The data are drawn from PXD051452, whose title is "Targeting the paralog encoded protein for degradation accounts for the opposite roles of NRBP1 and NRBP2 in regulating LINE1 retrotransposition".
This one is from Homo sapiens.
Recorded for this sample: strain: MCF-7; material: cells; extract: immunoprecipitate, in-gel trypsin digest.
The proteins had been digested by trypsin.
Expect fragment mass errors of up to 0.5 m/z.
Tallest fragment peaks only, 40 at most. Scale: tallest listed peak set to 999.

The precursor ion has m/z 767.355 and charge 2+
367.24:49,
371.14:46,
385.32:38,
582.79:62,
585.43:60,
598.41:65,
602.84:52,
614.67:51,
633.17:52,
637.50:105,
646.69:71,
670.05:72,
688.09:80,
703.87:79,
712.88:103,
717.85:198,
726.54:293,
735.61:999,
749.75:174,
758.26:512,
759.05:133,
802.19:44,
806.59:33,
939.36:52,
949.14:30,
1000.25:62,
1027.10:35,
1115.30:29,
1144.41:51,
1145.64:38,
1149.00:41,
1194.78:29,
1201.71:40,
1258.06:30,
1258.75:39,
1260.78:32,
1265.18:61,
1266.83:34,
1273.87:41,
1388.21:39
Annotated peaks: nothing assigned
Peptide call: not identified